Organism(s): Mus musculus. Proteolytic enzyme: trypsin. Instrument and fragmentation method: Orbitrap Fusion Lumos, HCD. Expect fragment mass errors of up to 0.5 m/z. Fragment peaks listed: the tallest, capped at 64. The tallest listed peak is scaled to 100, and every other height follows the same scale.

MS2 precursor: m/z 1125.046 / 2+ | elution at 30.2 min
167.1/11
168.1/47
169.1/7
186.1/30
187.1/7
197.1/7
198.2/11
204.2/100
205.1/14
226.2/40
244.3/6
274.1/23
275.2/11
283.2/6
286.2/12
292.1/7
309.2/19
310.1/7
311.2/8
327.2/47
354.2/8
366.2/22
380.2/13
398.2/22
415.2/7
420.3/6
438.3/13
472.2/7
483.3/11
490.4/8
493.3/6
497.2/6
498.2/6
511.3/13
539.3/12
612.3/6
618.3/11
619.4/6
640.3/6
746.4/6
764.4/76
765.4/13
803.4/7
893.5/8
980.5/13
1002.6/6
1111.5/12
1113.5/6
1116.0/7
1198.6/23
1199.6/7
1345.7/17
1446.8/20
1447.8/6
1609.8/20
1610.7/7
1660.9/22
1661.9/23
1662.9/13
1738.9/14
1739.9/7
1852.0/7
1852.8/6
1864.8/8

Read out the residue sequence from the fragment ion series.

From precursor m/z 1125.046 and charge 2+, the neutral mass comes to 2248.077 Da.

In the y series, reading runs from the C-terminus and begins at water plus a proton (19.018):
y2 275.2: +256.2 = tentatively K/Q + K/Q
y3 438.3: +163.1 = Y
y4 539.3: +101.0 = T
y6 764.4: +225.1 = a gap that could be K/Q + P
y7 893.5: +129.1 = E
y8 980.5: +87.0 = S
y9 1111.5: +131.0 = M
y10 1198.6: +87.1 = S
y11 1345.7: +147.1 = F
y12 1446.8: +101.1 = T
y13 1609.8: +163.0 = Y
y14 1738.9: +129.1 = E
y15 1852.0: +113.1 = L/I
End of the y ladder to MH+: 397.1 = an unresolved gap

The b series is read from the N-terminus and starts from a proton (1.007):
b2 226.2: +225.2 = a gap that could be K/Q + P
b3 327.2: +101.0 = T
b4 398.2: +71.0 = A
b5 511.3: +113.1 = L/I
b6 640.3: +129.0 = E
b7 803.4: +163.1 = Y

Putting the steps together: [225.2 Da]TALEYTFSMSE[225.1 Da]TY[256.2 Da]. This is not a full sequence. L = Leu or Ile.

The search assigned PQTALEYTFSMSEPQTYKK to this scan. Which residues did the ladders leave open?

- PQ: calculated 225.111, observed 225.2
- PQ: calculated 225.111, observed 225.1
- KK: calculated 256.190, observed 256.2
The peptide's calculated mass is 2248.072 Da.

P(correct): 99%
Labelled peaks:
- y2, 275.2
- y3, 438.3
- y4, 539.3
- y6, 764.4
- y7, 893.5
- y8, 980.5
- y9, 1111.5
- y10, 1198.6
- y11, 1345.7
- y12, 1446.8
- y13, 1609.8
- y14, 1738.9
- y15, 1852.0
- b2, 226.2
- b3, 327.2
- b4, 398.2
- b5, 511.3
- b6, 640.3
- b7, 803.4
- y3-H2O, 420.3
- y6-H2O, 746.4
- b3-H2O, 309.2
- b4-H2O, 380.2
- b5-H2O, 493.3
- a2, 198.2
- a5, 483.3
- a6, 612.3
- parent-H2O++, 1116.0
- y6 M+1, 765.4
- y10 M+1, 1199.6
- y12 M+1, 1447.8
- y13 M+1, 1610.7
- y14 M+1, 1739.9
- y15 M+1, 1852.8